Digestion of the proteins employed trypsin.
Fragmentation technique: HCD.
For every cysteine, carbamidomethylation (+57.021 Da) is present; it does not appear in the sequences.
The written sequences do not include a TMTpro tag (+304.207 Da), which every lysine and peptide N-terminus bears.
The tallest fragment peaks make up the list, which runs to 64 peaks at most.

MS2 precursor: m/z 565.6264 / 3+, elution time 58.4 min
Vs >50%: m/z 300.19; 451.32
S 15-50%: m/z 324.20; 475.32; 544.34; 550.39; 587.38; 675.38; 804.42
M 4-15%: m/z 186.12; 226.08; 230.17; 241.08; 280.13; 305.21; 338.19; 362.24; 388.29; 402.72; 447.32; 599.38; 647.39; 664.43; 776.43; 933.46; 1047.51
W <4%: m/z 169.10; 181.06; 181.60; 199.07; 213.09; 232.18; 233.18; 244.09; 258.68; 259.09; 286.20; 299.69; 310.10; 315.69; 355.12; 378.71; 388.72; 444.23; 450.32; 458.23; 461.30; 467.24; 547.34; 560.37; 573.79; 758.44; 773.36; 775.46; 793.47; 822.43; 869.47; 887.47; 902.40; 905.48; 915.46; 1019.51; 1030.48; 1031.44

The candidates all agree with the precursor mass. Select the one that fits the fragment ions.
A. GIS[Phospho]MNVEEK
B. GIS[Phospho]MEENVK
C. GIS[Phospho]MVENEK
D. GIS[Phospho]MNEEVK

B = GIS[Phospho]MEENVK.

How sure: firm
Explained peaks: {"451.32": "y1", "550.39": "y2", "664.43": "y3", "793.47": "y4", "362.24": "b1", "475.32": "b2", "773.36": "b4", "902.40": "b5", "1031.44": "b6", "775.46": "y4-H2O", "544.34": "b3-H3PO4", "675.38": "b4-H3PO4", "804.42": "b5-H3PO4", "933.46": "b6-H3PO4", "1047.51": "b7-H3PO4", "447.32": "a2", "226.08": "int. EN-H2O", "241.08": "int. EE-H2O", "244.09": "int. EN", "259.09": "int. EE", "305.21": "intact tag"}